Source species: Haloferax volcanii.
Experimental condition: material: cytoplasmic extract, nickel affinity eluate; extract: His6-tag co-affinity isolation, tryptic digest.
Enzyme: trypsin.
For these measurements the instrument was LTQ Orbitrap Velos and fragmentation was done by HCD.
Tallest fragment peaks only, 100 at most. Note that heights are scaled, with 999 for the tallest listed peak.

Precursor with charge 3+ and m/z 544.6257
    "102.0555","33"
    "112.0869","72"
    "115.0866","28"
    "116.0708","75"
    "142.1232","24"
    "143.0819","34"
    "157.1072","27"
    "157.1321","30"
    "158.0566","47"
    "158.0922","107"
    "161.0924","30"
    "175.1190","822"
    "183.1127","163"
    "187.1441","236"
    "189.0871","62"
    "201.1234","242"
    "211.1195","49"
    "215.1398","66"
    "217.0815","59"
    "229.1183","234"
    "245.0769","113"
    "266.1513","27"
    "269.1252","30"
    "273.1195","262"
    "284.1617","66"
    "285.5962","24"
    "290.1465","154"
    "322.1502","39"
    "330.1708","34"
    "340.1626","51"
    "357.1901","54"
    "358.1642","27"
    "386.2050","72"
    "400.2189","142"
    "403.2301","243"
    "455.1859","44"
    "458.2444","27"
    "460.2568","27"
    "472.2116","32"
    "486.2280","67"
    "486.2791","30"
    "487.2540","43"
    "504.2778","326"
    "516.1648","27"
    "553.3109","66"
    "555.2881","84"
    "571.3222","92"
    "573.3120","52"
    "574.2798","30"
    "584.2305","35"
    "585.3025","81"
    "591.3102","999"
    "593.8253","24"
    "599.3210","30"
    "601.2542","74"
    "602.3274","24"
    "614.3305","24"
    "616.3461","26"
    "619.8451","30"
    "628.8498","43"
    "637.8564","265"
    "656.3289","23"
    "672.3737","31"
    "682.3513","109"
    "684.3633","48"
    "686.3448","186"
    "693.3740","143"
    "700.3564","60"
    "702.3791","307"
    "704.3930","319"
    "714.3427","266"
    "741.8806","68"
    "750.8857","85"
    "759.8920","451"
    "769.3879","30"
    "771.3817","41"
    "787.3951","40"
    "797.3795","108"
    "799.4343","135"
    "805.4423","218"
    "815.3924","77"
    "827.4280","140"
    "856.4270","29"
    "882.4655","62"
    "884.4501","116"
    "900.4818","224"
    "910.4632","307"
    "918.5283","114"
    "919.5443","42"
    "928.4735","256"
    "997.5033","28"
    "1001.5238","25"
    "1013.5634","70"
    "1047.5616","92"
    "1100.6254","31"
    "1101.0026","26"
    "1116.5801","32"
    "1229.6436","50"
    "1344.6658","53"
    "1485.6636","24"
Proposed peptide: LDEARELTLSTIDR
Probability correct: 0.99
Modifications: none
Molecular formula: C68H118N20O26
Bond coverage: 12 of 13
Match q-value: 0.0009
Precursor neutral mass: 1630.855 Da
Cleavage: one end was not made by the enzyme
Order not fixed by the main ion series: A4-R5
Identified fragments: 591.3102: y5, 175.1190: y1, 759.8920: y13^2, 504.2778: y4, 704.3930: y6, 702.3791: y12^2, 910.4632: b8-H2O, 714.3427: b6, 637.8564: y11^2, 273.1195: y2-NH3, 928.4735: b8, 403.2301: y3, 201.1234: a2, 187.1441: int(LT-CO), 229.1183: b2, 900.4818: a8, 805.4423: y7, 686.3448: a6, 290.1465: y2, 693.3740: y12-H2O^2, 827.4280: b7, 799.4343: a7, 918.5283: y8, 245.0769: int(DE), 158.0922: y1-NH3, 1047.5616: y9, 750.8857: y13-H2O^2, 585.3025: b5, 386.2050: y3-NH3, 112.0869: immonium R-NH3, 486.2280: int(EARE), 215.1398: int(LT), 189.0871: int(ST), 217.0815: int(DE-CO), 357.1901: int(EAR), 1229.6436: b11, 487.2540: y4-NH3, 628.8498: y11-H2O^2, 102.0555: immonium E, 472.2116: int(DEAR), 161.0924: int(ST-CO), 574.2798: y5-NH3, 157.1072: y1-H2O, 358.1642: b3, 593.8253: y10-NH3^2